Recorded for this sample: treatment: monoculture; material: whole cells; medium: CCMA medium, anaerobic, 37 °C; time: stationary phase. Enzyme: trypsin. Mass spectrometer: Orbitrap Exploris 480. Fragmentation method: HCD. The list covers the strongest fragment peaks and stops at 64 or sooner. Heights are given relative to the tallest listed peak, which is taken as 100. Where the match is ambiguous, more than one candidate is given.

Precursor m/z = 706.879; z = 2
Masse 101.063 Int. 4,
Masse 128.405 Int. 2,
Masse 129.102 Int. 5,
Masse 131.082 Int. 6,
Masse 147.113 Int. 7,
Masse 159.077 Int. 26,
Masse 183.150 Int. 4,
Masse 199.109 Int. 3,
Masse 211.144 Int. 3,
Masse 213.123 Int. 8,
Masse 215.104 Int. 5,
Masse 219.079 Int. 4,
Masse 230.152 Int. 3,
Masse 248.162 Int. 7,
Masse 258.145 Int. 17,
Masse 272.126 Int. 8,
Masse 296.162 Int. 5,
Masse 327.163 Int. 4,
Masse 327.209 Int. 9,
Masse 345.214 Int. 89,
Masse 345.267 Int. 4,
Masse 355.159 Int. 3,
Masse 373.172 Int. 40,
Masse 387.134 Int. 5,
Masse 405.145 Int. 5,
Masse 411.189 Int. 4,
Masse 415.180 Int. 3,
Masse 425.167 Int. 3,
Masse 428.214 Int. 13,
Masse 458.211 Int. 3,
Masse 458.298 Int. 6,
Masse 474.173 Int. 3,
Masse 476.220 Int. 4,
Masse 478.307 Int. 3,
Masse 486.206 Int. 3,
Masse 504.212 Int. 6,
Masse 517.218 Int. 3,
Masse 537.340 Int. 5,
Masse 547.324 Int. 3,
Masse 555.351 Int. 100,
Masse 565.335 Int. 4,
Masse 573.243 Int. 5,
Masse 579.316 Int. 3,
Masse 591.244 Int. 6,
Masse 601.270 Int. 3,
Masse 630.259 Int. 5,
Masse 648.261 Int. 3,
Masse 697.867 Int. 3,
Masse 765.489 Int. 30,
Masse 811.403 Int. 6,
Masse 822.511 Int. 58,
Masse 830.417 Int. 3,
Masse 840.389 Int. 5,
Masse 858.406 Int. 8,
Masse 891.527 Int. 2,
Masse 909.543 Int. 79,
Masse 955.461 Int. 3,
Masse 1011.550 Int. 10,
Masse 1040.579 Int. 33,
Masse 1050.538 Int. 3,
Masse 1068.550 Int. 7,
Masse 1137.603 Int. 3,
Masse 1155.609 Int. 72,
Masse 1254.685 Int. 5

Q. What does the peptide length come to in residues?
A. 14 amino acid residues.

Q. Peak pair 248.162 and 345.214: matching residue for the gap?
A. A difference of 97.052 is observed; it matches proline (P), residue mass 97.053.

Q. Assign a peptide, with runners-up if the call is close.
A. TGVDMSGPIPLPTK
Reliability: almost certain, 99%
Lower-ranked matches: -

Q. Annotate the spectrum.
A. {"129.10": "y1-H2O", "131.08": "a2", "147.11": "y1", "159.08": "b2", "183.15": "int. PI-CO", "199.11": "int. PT", "211.14": "int. PI", "215.10": "int. VD", "219.08": "int. MS", "230.15": "a3", "248.16": "y2", "258.15": "b3", "272.13": "int. GVD", "345.21": "y3", "355.16": "b4-H2O", "373.17": "b4", "458.30": "y4", "476.22": "a5", "486.21": "b5-H2O", "504.21": "b5", "537.34": "y5-H2O", "555.35": "y5", "591.24": "b6", "630.26": "b7-H2O", "648.26": "b7", "697.87": "precursor-H2O(2+)", "765.49": "y7", "822.51": "y8", "840.39": "b9-H2O", "858.41": "b9", "891.53": "y9-H2O", "909.54": "y9", "955.46": "b10", "1040.58": "y10", "1050.54": "b11-H2O", "1068.55": "b11", "1137.60": "y11-H2O", "1155.61": "y11", "1254.69": "y12"}

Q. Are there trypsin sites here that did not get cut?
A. None.

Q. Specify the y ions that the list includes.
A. y1, y2, y3, y4, y5, y7, y8, y9, y10, y11 and y12.